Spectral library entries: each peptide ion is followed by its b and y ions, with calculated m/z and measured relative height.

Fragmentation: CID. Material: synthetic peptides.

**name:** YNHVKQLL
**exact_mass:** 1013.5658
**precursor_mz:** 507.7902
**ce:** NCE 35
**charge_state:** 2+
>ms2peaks
{442.2429, 100} <b7(2+)>,
{369.2371, 53} <y6(2+)>,
{737.4669, 26} <y6>,
{600.4079, 18} <y5>,
{415.1725, 16} <b3>,
{514.2408, 13} <b4>,
{278.1135, 9} <b2>,
{426.2585, 9} <y7(2+)>,
{245.1860, 8} <y2>,
{770.3944, 7} <b6>,
{385.7008, 6} <b6(2+)>,
{642.3358, 6} <b5>,
{373.2445, 5} <y3>,
{883.4785, 5} <b7>,
{321.6715, 2} <b5(2+)>,
{501.3395, 2} <y4>
//

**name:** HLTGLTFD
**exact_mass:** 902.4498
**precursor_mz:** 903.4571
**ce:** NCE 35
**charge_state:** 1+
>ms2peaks
{770.4196, 100} <b7>,
{522.3035, 54} <b5>,
{623.3511, 51} <b6>,
{653.3141, 48} <y6>,
{766.3981, 16} <y7>,
{352.1979, 8} <b3>,
{409.2194, 8} <b4>,
{382.1609, 4} <y3>,
{495.2449, 3} <y4>,
{552.2664, 2} <y5>
//

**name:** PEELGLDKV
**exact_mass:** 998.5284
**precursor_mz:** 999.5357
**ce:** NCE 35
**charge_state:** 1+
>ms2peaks
{754.3618, 100} <b7>,
{882.4567, 69} <b8>,
{773.4404, 32} <y7>,
{639.3348, 26} <b6>,
{644.3978, 23} <y6>,
{356.1452, 13} <b3>,
{469.2293, 12} <b4>,
{531.3137, 12} <y5>,
{526.2507, 9} <b5>,
{902.4829, 5} <y8>,
{474.2922, 3} <y4>,
{361.2082, 2} <y3>
//

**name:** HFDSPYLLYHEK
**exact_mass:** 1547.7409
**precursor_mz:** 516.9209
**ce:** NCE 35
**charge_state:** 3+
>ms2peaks
{576.2776, 100} <y4>,
{689.3617, 95} <y5>,
{747.3097, 95} <b6>,
{860.3937, 46} <b7>,
{802.4457, 41} <y6>,
{487.1936, 38} <b4>,
{706.3483, 27} <y11(2+)>,
{345.1845, 24} <y5(2+)>,
{637.3036, 21} <b10(2+)>,
{701.8250, 21} <b11(2+)>,
{401.7265, 19} <y6(2+)>,
{413.2143, 19} <y3>,
{632.8140, 17} <y10(2+)>,
{430.7005, 16} <b7(2+)>,
{292.6268, 15} <b5(2+)>,
{584.2463, 12} <b5>,
{575.3006, 11} <y9(2+)>,
{276.1554, 8} <y2>,
{285.1346, 8} <b2>,
{374.1585, 7} <b6(2+)>,
{973.4778, 7} <b8>,
{531.7845, 6} <y8(2+)>,
{288.6425, 4} <y4(2+)>,
{400.1616, 4} <b3>,
{965.5091, 4} <y7>,
{1136.5411, 4} <b9>,
{1062.5619, 1} <y8>
//

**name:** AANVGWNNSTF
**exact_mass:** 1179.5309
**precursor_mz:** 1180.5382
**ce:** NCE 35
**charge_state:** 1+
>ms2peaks
{825.3526, 100} <y7>,
{582.2518, 96} <y5>,
{1038.4640, 96} <y9>,
{1015.4592, 90} <b10>,
{924.4210, 68} <y8>,
{914.4115, 60} <b9>,
{827.3795, 54} <b8>,
{768.3311, 44} <y6>,
{713.3365, 33} <b7>,
{599.2936, 30} <b6>,
{1109.5011, 12} <y10>,
{356.1928, 4} <b4>,
{413.2143, 4} <b5>,
{468.2089, 1} <y4>
//